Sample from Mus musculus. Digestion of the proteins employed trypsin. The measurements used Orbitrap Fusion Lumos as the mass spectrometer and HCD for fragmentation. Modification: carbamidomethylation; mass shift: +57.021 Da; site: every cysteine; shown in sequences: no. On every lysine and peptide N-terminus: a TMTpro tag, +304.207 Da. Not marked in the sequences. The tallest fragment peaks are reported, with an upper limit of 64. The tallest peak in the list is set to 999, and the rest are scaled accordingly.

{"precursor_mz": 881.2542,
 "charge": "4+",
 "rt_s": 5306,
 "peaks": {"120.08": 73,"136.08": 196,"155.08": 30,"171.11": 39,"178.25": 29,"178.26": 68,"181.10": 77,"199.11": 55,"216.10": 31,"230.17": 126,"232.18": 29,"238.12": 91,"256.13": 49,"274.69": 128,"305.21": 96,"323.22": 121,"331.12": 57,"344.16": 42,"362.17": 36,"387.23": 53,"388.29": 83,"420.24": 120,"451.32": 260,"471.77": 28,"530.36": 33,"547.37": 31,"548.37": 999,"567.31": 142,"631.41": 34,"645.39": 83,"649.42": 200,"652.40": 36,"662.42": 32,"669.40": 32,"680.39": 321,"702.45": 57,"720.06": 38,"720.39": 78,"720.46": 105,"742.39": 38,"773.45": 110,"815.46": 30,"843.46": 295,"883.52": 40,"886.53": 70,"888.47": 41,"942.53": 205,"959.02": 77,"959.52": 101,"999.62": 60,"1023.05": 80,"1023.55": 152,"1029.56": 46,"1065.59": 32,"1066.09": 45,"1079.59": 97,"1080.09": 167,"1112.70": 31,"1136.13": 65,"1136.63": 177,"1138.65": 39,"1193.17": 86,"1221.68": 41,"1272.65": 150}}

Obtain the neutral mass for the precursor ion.
The calculation (m/z − 1.00728) × 4 returns 3520.988 Da.

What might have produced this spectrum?
DFIYVSQDPKDQLLLGPTYATPK
How sure: probable, 90%
Next best: none close

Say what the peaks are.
[(120.08, "F immonium"), (136.08, "Y immonium"), (155.08, "internal GP"), (171.11, "internal LG"), (181.10, "internal PT-H2O"), (199.11, "internal PT"), (216.10, "internal SQ"), (238.12, "internal GPT-H2O"), (256.13, "internal GPT"), (274.69, "y2++"), (305.21, "cleaved tag"), (331.12, "internal SQD"), (344.16, "internal PTY-H2O"), (362.17, "internal PTY"), (420.24, "b1"), (451.32, "y1"), (530.36, "y2-H2O"), (548.37, "y2"), (567.31, "b2"), (631.41, "y3-H2O"), (645.39, "internal DPK"), (649.42, "y3"), (652.40, "a3"), (680.39, "b3"), (702.45, "y4-H2O"), (720.46, "y4"), (773.45, "internal QDPK"), (815.46, "a4"), (843.46, "b4"), (883.52, "y5"), (886.53, "internal PKDQL"), (942.53, "b5"), (959.02, "b11++"), (959.52, "b11++ 13C"), (999.62, "internal PKDQLL"), (1023.05, "b12++"), (1023.55, "b12++ 13C"), (1029.56, "b6"), (1079.59, "b13++"), (1080.09, "b13++ 13C"), (1136.13, "b14++"), (1138.65, "y8"), (1272.65, "b8")]

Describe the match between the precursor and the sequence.
Error in ppm: +6.7 (calculated m/z 881.2483).

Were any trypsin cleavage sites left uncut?
Yes, 1: after K10.

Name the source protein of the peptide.
Trifunctional enzyme subunit beta, mitochondrial (Hadhb, Q99JY0), residues 340 to 362.